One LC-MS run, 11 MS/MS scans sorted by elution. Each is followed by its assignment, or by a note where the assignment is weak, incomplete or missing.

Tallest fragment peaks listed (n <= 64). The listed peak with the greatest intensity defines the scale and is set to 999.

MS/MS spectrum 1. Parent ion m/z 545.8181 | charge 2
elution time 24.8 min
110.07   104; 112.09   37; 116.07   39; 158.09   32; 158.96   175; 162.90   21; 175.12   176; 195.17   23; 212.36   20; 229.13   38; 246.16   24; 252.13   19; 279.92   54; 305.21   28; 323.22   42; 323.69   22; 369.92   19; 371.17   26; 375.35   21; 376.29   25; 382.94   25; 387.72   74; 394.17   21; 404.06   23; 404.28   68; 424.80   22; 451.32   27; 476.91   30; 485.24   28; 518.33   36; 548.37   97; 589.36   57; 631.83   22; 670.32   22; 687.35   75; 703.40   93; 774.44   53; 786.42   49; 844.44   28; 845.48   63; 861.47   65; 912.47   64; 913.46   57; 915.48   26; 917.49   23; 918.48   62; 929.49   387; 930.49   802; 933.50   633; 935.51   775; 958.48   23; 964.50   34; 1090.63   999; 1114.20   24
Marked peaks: {"175.12": "y1 +R", "246.16": "y2 +A", "687.35": "y7", "404.28": "b1 +[+304.2071]-V", "518.33": "b2 +N", "589.36": "b3 +A", "703.40": "b4 +N", "774.44": "b5 +A", "845.48": "b6 +A", "158.09": "y1-NH3", "229.13": "y2-NH3", "485.24": "y5-NH3", "670.32": "y7-NH3", "376.29": "a1", "1090.63": "p", "112.09": "immonium R-NH3", "305.21": "cleaved tag"}
Rank 1: [+304.2071]-VNANAAAR, 90%
Precursor error: +0.1 ppm | Protein: Long-chain-fatty-acid--CoA ligase ACSBG1 (Acsbg1, Q924N5) | Organism: Rattus norvegicus | Precursor neutral mass: 1089.622 Da | Order not fixed by the main ion series: none

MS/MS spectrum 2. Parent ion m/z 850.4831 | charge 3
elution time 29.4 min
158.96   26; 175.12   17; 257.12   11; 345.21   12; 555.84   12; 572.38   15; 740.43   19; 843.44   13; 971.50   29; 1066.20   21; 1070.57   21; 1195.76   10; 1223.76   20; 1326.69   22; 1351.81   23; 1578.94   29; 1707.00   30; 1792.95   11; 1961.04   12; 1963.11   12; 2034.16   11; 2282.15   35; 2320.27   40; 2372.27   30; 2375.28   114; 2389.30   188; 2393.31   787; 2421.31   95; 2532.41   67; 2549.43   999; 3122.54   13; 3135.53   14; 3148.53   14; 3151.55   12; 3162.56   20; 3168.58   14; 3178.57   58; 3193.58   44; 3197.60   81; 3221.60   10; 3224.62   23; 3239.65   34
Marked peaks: {"175.12": "y1 +R", "843.44": "y7", "971.50": "y8 +Q", "1070.57": "y9 +V", "1326.69": "y11 +QQ", "1792.95": "y15", "1961.04": "y17 +PA", "555.84": "b7^2", "1223.76": "b8 +I", "1351.81": "b9 +Q", "740.43": "b10^2 +Q", "1578.94": "b11 +V", "1707.00": "b12 +Q", "1963.11": "b14 +QQ", "2034.16": "b15 +A", "572.38": "b2-NH3", "1195.76": "a8", "2549.43": "p"}
Rank 1: [+304.2071]-KRPAPQQIQQVQQQAVQNR, 45%; alternatively K[+304.2071]RPAPQQIQQVQQQAVQNR, 40%
Same sequence; the site is what is uncertain.
Protein: SWI/SNF related, matrix associated, actin dependent regulator of chromatin, subfamily d, member 1 (Smarcd1, D3ZBS9) | Organism: Rattus norvegicus | Precursor neutral mass: 2548.427 Da

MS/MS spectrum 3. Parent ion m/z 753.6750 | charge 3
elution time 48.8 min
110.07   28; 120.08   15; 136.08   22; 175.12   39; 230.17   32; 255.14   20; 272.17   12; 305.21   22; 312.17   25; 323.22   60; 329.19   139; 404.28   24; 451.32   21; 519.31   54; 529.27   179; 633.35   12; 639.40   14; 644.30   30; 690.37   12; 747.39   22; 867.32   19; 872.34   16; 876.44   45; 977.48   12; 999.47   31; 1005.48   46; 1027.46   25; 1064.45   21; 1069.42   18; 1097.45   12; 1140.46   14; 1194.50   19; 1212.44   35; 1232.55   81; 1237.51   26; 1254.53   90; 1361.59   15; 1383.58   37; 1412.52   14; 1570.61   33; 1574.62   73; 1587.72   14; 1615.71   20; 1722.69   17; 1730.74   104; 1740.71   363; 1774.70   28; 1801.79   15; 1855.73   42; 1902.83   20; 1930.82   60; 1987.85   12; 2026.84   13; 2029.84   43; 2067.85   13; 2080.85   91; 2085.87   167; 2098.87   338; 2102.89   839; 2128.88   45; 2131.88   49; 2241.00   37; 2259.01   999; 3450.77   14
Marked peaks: {"175.12": "y1 +R", "272.17": "y2 +P", "329.19": "y3 +G", "529.27": "y5 +AE", "644.30": "y6 +D", "1232.55": "y12", "1383.58": "y13 +E[+21.9819]", "1740.71": "y18", "1855.73": "y19 +D", "404.28": "b1 +[+304.2071]-V", "519.31": "b2 +D", "633.35": "b4 +GG", "690.37": "b5 +G", "747.39": "b6 +G", "876.44": "b7 +E", "1027.46": "b8 +E[+21.9819]", "1615.71": "b14", "1730.74": "b15 +D", "1801.79": "b16 +A", "1930.82": "b17 +E", "1987.85": "b18 +G", "255.14": "y2-NH3", "312.17": "y3-NH3", "1722.69": "y18-H2O", "999.47": "a8", "1587.72": "a14", "1902.83": "a17", "2259.01": "p", "120.08": "immonium F", "305.21": "cleaved tag"}
Rank 1: [+304.2071]-VDGGGGEEPAGSFEDAEGPR + a sodium ion in place of a proton (+21.982 Da) (site open), 90%
Protein: Potassium/sodium hyperpolarization-activated cyclic nucleotide-gated channel 1 (Hcn1, Q9JKB0) | Organism: Rattus norvegicus | Precursor neutral mass: 2258.003 Da

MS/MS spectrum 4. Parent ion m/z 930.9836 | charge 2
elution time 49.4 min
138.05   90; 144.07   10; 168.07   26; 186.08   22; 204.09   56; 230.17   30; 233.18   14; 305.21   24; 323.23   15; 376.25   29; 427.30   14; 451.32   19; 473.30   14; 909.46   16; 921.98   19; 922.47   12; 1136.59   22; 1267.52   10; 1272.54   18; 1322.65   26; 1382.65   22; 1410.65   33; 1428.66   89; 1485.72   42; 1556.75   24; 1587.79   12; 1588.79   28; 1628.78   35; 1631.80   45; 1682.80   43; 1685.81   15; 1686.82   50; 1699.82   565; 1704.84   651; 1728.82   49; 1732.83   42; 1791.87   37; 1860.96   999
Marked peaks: {"451.32": "y1 +K[+304.2071]", "909.46": "y5", "1136.59": "y7 +NI", "1322.65": "y9 +GE", "1485.72": "y10 +Y", "376.25": "b1 +[+304.2071]-A", "1410.65": "b10", "1382.65": "a10", "921.98": "p-H2O^2", "922.47": "p-NH3^2", "1860.96": "p", "305.21": "cleaved tag"}
Rank 1: [+304.2071]-AYGENIGYSEK[+304.2071] + a sodium ion in place of a proton (+21.982 Da) (site open), 40%
Precursor neutral mass: 1859.953 Da

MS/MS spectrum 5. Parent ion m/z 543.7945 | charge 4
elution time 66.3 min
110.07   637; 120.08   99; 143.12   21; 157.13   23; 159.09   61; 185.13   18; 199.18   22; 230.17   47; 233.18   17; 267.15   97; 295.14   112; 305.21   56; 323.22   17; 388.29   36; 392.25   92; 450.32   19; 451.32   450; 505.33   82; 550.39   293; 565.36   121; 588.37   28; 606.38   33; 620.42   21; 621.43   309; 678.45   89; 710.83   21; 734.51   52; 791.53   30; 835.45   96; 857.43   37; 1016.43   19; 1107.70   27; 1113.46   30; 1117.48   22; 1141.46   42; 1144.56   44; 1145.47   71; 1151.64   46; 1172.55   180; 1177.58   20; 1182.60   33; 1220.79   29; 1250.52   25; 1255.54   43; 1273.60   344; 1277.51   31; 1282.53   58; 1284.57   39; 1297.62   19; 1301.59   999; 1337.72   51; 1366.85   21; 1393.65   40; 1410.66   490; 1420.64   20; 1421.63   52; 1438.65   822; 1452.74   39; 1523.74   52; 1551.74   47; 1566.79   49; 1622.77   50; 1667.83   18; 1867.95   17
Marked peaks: {"451.32": "y1 +K[+304.2071]", "550.39": "y2 +V", "621.43": "y3 +A", "734.51": "y4 +L", "1151.64": "y7 +EE[+21.9819]H", "1337.72": "y8 +W", "1452.74": "y9 +D", "1566.79": "y10 +N", "1667.83": "y11 +T", "392.25": "b1 +[+304.2071]-S", "505.33": "b2 +L", "606.38": "b3 +T", "835.45": "b5 +ND", "1301.59": "b8 +WEE[+21.9819]", "1438.65": "b9 +H", "1551.74": "b10 +L", "1622.77": "b11 +A", "588.37": "b3-H2O", "1284.57": "b8-NH3", "1420.64": "b9-H2O", "1421.63": "b9-NH3", "710.83": "b9-H2O^2", "1273.60": "a8", "1410.66": "a9", "1523.74": "a10", "157.13": "int. LA-CO", "185.13": "int. LA", "110.07": "immonium H", "159.09": "immonium W", "305.21": "cleaved tag"}
Rank 1: [+304.2071]-SLTNDWEEHLAVK[+304.2071] and a sodium ion in place of a proton (+21.982 Da), position not fixed by the fragments, 90%
Precursor neutral mass: 2171.149 Da

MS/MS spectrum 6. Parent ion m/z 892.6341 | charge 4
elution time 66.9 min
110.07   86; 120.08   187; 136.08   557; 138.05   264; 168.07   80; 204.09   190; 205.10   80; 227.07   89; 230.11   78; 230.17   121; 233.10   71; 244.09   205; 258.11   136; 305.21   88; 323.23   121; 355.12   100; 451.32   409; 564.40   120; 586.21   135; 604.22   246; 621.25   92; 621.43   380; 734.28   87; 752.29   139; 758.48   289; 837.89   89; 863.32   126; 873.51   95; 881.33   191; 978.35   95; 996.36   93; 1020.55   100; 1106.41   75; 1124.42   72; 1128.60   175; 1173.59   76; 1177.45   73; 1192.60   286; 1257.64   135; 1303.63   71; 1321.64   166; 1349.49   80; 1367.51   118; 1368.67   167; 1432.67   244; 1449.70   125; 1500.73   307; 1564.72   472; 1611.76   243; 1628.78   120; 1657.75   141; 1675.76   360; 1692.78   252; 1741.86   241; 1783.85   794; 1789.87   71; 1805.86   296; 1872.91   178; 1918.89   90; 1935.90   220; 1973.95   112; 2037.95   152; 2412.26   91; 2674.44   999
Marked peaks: {"451.32": "y1 +K[+304.2071]", "564.40": "y2 +L", "621.43": "y3 +G", "758.48": "y4 +H", "873.51": "y5 +D", "1020.55": "y6 +M[+15.9949]", "1192.60": "y8 +GD", "1321.64": "y9 +E", "1449.70": "y10 +Q", "1564.72": "y11 +D", "1692.78": "y12 +Q", "1805.86": "y13 +L", "2037.95": "y15 +TM", "258.11": "b2 +QE", "621.25": "b5 +FDT", "752.29": "b6 +M", "881.33": "b7 +E", "996.36": "b8 +D", "1124.42": "b9 +Q", "1367.51": "b12 +AGD", "1128.60": "y8-CH4SO", "1257.64": "y9-CH4SO", "1303.63": "y9-H2O", "1432.67": "y10-NH3", "1500.73": "y11-CH4SO", "1628.78": "y12-CH4SO", "1675.76": "y12-NH3", "837.89": "y12-H2O^2", "1741.86": "y13-CH4SO", "1872.91": "y14-CH4SO", "1918.89": "y14-H2O", "1973.95": "y15-CH4SO", "604.22": "b5-NH3", "734.28": "b6-H2O", "863.32": "b7-H2O", "978.35": "b8-H2O", "1106.41": "b9-H2O", "1177.45": "b10-H2O", "1349.49": "b12-H2O", "230.11": "a2", "205.10": "int. TM-CO", "233.10": "int. TM", "244.09": "int. DQ", "110.07": "immonium H", "120.08": "immonium F", "136.08": "immonium Y", "305.21": "cleaved tag"}
Rank 1: QEFDTMEDQAGDYTMLQDQEGDM[+15.9949]DHGLK[+304.2071], 99%
Precursor error: -0.3 ppm | Precursor neutral mass: 3566.507 Da | Order not fixed by the main ion series: Q1-E2, F3-T5, A10-D12, T14-M15, G21-D22

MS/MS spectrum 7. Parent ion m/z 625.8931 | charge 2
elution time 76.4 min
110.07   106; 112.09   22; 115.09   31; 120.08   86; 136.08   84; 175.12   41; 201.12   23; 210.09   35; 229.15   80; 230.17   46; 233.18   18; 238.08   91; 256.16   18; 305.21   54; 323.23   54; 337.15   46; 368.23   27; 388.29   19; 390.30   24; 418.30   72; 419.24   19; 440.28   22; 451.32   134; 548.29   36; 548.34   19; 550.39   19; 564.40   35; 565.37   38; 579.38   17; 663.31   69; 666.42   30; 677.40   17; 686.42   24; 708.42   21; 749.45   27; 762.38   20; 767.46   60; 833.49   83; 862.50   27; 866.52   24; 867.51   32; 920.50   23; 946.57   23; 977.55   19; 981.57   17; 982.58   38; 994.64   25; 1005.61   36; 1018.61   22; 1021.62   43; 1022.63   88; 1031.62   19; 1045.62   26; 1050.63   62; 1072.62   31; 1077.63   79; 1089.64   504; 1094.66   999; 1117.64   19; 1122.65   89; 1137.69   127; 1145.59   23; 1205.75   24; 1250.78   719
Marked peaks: {"229.15": "y2 +PL", "686.42": "y6", "833.49": "y7 +F", "418.30": "b1 +[+304.2071]-L", "565.37": "b2 +F", "666.42": "b3 +T", "767.46": "b4 +T", "866.52": "b5 +V", "1022.63": "b6 +R", "368.23": "y3-NH3", "749.45": "b4-H2O", "1005.61": "b6-NH3", "390.30": "a1", "994.64": "a6", "1250.78": "p", "112.09": "immonium R-NH3", "120.08": "immonium F", "305.21": "cleaved tag"}
Rank 1: [+304.2071]-LFTTVRPL, 80%
Precursor neutral mass: 1249.772 Da

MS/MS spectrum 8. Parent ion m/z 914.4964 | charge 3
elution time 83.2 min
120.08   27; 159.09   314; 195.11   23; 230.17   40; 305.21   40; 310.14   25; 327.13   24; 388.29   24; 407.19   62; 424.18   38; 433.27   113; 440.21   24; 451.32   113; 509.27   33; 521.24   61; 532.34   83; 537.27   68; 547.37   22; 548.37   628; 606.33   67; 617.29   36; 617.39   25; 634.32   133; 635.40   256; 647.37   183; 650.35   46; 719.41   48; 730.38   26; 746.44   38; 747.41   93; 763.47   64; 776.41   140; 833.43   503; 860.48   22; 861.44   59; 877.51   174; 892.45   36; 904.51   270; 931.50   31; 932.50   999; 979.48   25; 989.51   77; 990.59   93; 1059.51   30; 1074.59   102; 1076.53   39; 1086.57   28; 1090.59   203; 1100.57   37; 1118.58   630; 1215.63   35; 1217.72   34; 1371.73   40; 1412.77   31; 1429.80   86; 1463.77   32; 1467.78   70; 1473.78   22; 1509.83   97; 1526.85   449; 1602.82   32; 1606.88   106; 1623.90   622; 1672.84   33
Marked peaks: {"451.32": "y1 +K[+304.2071]", "548.37": "y2 +P", "635.40": "y3 +S", "763.47": "y4 +Q", "877.51": "y5 +N", "990.59": "y6 +L", "1217.72": "y8 +NL", "1429.80": "y10 +PN[+0.9840]", "1526.85": "y11 +P", "1623.90": "y12 +P", "433.27": "b1 +[+304.2071]-Q", "532.34": "b2 +V", "647.37": "b3 +D", "776.41": "b4 +E", "833.43": "b5 +G", "932.50": "b6 +V", "1118.58": "b7 +W", "1215.63": "b8 +P", "617.39": "y3-H2O", "746.44": "y4-NH3", "860.48": "y5-NH3", "1412.77": "y10-NH3", "1509.83": "y11-NH3", "1606.88": "y12-NH3", "1100.57": "b7-H2O", "904.51": "a6", "1090.59": "a7", "195.11": "int. PP", "310.14": "int. PPN[+0.9840]", "327.13": "int. PN[+0.9840]N", "407.19": "int. PPPN[+0.9840]", "424.18": "int. PPN[+0.9840]N", "440.21": "int. PN[+0.9840]NL", "521.24": "int. PPPN[+0.9840]N", "537.27": "int. PPN[+0.9840]NL", "634.32": "int. PPPN[+0.9840]NL", "650.35": "int. PPN[+0.9840]NLL", "159.09": "immonium W", "305.21": "cleaved tag"}
Rank 1: [+304.2071]-QVDEGVWPPPN[+0.9840]NLLNQSPK[+304.2071], 80%; alternatively [+304.2071]-QVDEGVWPPPNN[+0.9840]LLNQSPK[+304.2071], 15%
Same sequence; the site is what is uncertain.
Protein: SRC kinase signaling inhibitor 1 (Srcin1, Q9QXY2) | Organism: Rattus norvegicus | Precursor neutral mass: 2740.467 Da

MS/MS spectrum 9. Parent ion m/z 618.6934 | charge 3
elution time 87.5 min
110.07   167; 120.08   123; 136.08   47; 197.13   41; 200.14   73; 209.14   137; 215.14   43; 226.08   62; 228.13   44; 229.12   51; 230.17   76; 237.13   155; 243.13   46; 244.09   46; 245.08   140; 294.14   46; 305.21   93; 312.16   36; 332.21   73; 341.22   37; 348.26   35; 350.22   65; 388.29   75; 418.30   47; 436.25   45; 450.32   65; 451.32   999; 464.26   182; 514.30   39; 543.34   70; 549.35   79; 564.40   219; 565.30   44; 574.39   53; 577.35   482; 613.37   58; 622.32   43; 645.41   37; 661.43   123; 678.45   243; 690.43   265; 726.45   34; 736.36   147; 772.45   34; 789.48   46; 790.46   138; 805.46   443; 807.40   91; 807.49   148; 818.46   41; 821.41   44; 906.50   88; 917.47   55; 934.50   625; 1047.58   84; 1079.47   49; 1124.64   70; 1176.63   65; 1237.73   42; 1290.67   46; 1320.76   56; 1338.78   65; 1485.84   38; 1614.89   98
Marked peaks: {"451.32": "y1 +K[+304.2071]", "564.40": "y2 +I", "678.45": "y3 +N", "807.49": "y4 +E", "237.13": "b2 +HV", "350.22": "b3 +L", "464.26": "b4 +N", "577.35": "b5 +L", "690.43": "b6 +L", "805.46": "b7 +D", "934.50": "b8 +E", "1047.58": "b9 +I", "1176.63": "b10 +E", "1290.67": "b11 +N", "661.43": "y3-NH3", "789.48": "y4-H2O", "790.46": "y4-NH3", "332.21": "b3-H2O", "917.47": "b8-NH3", "209.14": "a2", "549.35": "a5", "906.50": "a8", "200.14": "int. LN-CO", "215.14": "int. EI-CO", "226.08": "int. EN-H2O", "228.13": "int. LN", "229.12": "int. LD", "243.13": "int. EI", "244.09": "int. EN", "245.08": "int. DE", "341.22": "int. LNL", "110.07": "immonium H", "305.21": "cleaved tag"}
Rank 1: HVLNLLDEIENIK[+304.2071], 99%
Precursor error: +0.0 ppm | Protein: Exocyst complex component 4 (Exoc4, Q62824) | Organism: Rattus norvegicus | Precursor neutral mass: 1853.058 Da | Order not fixed by the main ion series: H1-V2

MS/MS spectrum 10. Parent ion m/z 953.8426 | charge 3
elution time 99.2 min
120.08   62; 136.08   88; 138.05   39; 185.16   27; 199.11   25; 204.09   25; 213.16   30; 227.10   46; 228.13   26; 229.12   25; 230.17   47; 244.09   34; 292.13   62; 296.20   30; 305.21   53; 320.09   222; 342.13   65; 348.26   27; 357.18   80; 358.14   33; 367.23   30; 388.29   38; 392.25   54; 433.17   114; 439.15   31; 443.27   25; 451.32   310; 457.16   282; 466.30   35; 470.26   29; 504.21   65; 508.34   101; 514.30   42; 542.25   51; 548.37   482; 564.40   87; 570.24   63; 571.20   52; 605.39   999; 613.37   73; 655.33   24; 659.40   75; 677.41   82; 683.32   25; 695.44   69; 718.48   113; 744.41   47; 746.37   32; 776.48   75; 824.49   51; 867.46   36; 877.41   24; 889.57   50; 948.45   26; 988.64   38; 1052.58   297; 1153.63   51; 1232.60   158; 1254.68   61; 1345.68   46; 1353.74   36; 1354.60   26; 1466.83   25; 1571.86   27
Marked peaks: {"451.32": "y1 +K[+304.2071]", "508.34": "y2 +G", "605.39": "y3 +P", "718.48": "y4 +L", "443.27": "b4", "514.30": "b5 +A", "613.37": "b6 +V", "744.41": "b7 +M", "1232.60": "b12", "1345.68": "b13 +L", "296.20": "int. PVV", "342.13": "int. PED", "357.18": "int. NEL", "367.23": "int. PVVA", "457.16": "int. PEDD", "466.30": "int. PVVAV", "470.26": "int. NELL", "570.24": "int. PEDDL", "683.32": "int. PEDDLL", "120.08": "immonium F", "305.21": "cleaved tag"}
Rank 1: FPVVAVMSTGNELLNPEDDLLPGK[+304.2071], 90%
Precursor error: -0.0 ppm | Protein: Gephyrin (Gphn, Q03555) | Organism: Rattus norvegicus | Precursor neutral mass: 2858.506 Da | Order not fixed by the main ion series: F1-V4, S8-E12, L14-L20

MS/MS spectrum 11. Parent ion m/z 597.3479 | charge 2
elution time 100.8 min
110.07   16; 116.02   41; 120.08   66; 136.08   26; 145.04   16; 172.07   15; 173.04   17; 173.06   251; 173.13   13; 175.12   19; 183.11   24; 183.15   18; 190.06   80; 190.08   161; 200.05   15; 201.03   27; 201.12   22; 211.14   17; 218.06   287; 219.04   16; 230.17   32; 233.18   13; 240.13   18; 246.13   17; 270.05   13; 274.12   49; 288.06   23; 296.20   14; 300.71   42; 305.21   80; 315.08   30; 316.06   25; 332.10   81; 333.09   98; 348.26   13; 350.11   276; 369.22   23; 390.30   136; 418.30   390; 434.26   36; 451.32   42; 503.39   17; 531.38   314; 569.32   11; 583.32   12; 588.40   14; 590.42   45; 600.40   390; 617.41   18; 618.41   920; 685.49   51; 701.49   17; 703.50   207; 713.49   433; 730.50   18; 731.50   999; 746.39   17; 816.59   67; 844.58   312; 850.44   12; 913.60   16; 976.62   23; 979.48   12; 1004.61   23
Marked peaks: {"190.08": "y2 +GN", "350.11": "y3 +C[+57.0215]", "418.30": "b1 +[+304.2071]-I", "531.38": "b2 +L", "618.41": "b3 +S", "731.50": "b4 +L", "844.58": "b5 +I", "1004.61": "b6 +C[+57.0215]", "172.07": "y2-H2O", "173.06": "y2-NH3", "332.10": "y3-H2O", "333.09": "y3-NH3", "600.40": "b3-H2O", "713.49": "b4-H2O", "390.30": "a1", "503.39": "a2", "590.42": "a3", "703.50": "a4", "816.59": "a5", "976.62": "a6", "173.13": "int. LS-CO", "183.11": "int. LS-H2O", "190.06": "int. C[+57.0215]G-CO", "201.12": "int. LS", "218.06": "int. C[+57.0215]G", "246.13": "int. IC[+57.0215]-CO", "274.12": "int. IC[+57.0215]", "305.21": "cleaved tag"}
Rank 1: [+304.2071]-ILSLIC[+57.0215]GN, 99%
Precursor error: +0.2 ppm | Protein: Phospholipase A-2-activating protein (Plaa, P54319) | Organism: Rattus norvegicus | Precursor neutral mass: 1192.681 Da | Order not fixed by the main ion series: G7-N8

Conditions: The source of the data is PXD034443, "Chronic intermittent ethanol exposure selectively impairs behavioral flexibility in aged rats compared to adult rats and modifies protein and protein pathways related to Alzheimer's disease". Species: Rattus norvegicus. The sample: material: hippocampus; time: young adult (8 weeks old at start); tmt mix: ethanol gavage and water gavage rats; fraction: 23. Protease: trypsin. Tandem mass spectra were obtained on Q Exactive HF.